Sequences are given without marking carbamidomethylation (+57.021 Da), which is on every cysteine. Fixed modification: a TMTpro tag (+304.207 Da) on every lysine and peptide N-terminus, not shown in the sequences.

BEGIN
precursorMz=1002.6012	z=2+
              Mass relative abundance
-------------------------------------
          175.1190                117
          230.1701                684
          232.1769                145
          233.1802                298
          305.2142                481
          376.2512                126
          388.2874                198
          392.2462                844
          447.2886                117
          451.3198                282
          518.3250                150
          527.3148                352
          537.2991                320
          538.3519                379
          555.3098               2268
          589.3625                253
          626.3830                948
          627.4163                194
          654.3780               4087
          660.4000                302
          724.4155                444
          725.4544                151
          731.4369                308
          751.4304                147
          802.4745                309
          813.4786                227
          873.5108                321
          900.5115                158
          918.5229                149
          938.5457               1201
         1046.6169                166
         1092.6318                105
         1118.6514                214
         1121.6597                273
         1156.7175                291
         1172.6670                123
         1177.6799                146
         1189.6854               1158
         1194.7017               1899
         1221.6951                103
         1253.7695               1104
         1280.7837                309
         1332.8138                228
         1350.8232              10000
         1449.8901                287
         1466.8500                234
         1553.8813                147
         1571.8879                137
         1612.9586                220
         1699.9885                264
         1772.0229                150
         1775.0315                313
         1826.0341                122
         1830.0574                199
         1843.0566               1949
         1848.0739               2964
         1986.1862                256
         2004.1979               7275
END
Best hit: SYVPPKGESK (confidence 99%)
Modified residues: only the fixed ones | Molecular formula: C73[13C]21H153N15[15N]6O25 | Theoretical neutral mass: 2003.1873 Da | Precursor mass error: +0.3 ppm | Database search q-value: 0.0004 | Measured neutral mass: 2003.188 Da | Residues the ladder does not order: G7-E8
Fragment annotation: 1350.8232 -> y7, 2004.1979 -> parent, 654.3780 -> b3, 555.3098 -> b2, 1253.7695 -> y6, 626.3830 -> a3, 392.2462 -> b1, 305.2142 -> tag ion, 724.4155 -> y4, 538.3519 -> y2, 527.3148 -> a2, 537.2991 -> b2-H2O, 1280.7837 -> b6, 660.4000 -> b7-H2O^2, 1156.7175 -> y5, 1449.8901 -> y8, 451.3198 -> y1, 1466.8500 -> b8, 1332.8138 -> y7-H2O, 813.4786 -> internal-PPKGE, 1612.9586 -> y9, 627.4163 -> internal-PPK, 900.5115 -> internal-PPKGES, 725.4544 -> y8^2, 1553.8813 -> b9, 751.4304 -> b4

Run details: Taxonomy: Python bivittatus. Experimental condition: material: heart ventricle tissue; mixed: pooled feeding timepoints (TMT multiplex). Protein digestion was performed with trypsin. Data were collected on Q Exactive HF-X. Processing: isotope clusters collapsed and converted to charge 1; other peaks left as measured.